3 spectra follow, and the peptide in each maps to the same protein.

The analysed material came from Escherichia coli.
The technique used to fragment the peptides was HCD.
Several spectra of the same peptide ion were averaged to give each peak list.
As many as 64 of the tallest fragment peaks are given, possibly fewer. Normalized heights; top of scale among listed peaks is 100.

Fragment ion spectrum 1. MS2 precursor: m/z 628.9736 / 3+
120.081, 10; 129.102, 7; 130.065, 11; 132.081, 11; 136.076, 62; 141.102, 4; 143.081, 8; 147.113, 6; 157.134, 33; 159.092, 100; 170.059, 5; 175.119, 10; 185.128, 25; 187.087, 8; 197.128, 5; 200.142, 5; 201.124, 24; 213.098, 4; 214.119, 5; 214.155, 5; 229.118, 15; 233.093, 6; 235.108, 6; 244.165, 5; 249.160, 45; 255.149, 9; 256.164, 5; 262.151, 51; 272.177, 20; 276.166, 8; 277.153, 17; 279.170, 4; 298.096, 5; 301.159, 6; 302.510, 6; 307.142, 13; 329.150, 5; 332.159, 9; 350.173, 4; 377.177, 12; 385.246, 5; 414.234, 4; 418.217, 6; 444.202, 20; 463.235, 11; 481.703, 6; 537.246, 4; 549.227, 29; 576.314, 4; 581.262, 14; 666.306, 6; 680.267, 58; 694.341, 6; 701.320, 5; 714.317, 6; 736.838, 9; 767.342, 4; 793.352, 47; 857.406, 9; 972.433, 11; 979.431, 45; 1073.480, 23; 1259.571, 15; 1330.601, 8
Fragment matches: 147.113 [y1+ +K], 307.142 [y2+ +C[Carbamidomethyl]], 444.202 [y3+ +H], 581.262 [y4+ +H], 694.341 [y5+ +L], 857.406 [y6+ +Y], 972.433 [y7+ +D], 1073.480 [y8+ +T], 537.246 [y8++], 1259.571 [y9+ +W], 1330.601 [y10+ +A], 701.320 [y11++ +A], 736.838 [y12++ +A], 185.128 [b2+ +LA], 129.102 [y1-H2O+], 157.134 [a2+], 143.081 [internal-AA], 201.124 [internal-DI-CO], 214.119 [internal-AAA], 229.118 [internal-DI], 249.160 [internal-YL-CO], 256.164 [internal-IAA], 277.153 [internal-YL], 298.096 [internal-HC[Carbamidomethyl]], 136.076 [imm(Y)], 159.092 [imm(W)]
Candidate sequences:
- LADIAAAWTDYLHHC[Carbamidomethyl]K (prob. 99%)

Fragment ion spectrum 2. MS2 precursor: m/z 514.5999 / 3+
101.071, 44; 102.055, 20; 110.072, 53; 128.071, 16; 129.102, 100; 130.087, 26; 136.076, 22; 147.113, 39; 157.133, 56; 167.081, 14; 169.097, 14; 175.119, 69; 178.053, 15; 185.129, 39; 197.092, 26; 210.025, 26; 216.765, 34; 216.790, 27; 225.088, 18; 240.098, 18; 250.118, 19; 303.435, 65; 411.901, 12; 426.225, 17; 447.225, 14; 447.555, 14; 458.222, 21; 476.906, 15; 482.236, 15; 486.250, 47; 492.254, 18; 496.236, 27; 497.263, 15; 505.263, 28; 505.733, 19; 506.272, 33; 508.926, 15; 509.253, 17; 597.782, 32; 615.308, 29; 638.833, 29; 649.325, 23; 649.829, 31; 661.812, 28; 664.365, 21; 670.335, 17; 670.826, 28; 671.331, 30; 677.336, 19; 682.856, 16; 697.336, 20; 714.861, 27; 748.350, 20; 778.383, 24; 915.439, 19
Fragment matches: 175.119 [y1+ +R], 492.254 [y4+ +GM[Oxidation]L], 677.336 [y6+ +NA], 778.383 [y7+ +T], 915.439 [y8+ +H], 458.222 [y8++], 615.308 [y11++ +ADK], 714.861 [y13++ +AQ], 476.906 [y13+++], 185.129 [b2+ +LA], 426.225 [y8-CH4SO++], 670.335 [y12-H2O++], 670.826 [y12-NH3++], 682.856 [y13-CH4SO++], 482.236 [b5-NH3+], 157.133 [a2+], 508.926 [prec-NH3+++], 101.071 [imm(Q)], 110.072 [imm(H)], 509.253 [prec-NH3+++ 13C], 671.331 [y12-NH3++ 13C]
Candidate sequences:
- LAQADKHTNAGM[Oxidation]LR (prob. 99%)

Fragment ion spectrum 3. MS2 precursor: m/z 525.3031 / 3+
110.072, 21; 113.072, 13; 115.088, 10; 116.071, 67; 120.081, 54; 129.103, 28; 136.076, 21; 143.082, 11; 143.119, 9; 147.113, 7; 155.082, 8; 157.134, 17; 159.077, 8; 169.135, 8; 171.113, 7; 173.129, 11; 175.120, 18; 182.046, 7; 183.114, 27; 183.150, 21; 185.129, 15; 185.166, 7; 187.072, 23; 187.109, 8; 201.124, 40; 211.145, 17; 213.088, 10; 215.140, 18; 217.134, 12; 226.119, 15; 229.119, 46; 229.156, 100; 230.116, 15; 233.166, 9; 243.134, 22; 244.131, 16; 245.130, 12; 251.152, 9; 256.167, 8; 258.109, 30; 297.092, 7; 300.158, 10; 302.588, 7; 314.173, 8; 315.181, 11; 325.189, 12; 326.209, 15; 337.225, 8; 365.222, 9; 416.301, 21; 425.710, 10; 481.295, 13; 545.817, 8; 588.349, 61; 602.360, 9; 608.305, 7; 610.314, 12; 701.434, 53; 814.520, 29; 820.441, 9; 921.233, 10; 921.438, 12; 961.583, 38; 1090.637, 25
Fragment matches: 175.120 [y1+ +R], 416.301 [y3+ +KL], 588.349 [y5+ +GD], 701.434 [y6+ +I], 814.520 [y7+ +L], 961.583 [y8+ +F], 481.295 [y8++], 1090.637 [y9+ +E], 545.817 [y9++], 602.360 [y10++ +L], 229.119 [b2+ +LD], 300.158 [b3+ +A], 201.124 [a2+], 256.167 [internal-AAL], 258.109 [internal-DAA], 314.173 [internal-ALE], 120.081 [imm(F)]
Candidate sequences:
- LDAALEFLIGDKLR (prob. 99%)

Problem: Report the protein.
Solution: Ras-like GTPase YcjX (ycjX, P76046).

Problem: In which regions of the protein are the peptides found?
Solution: LADIAAAWTDYLHHCK (189-204), LAQADKHTNAGMLR (244-257), LDAALEFLIGDKLR (452-465).

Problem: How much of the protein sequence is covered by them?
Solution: A total of 44 of 465 residues (9%).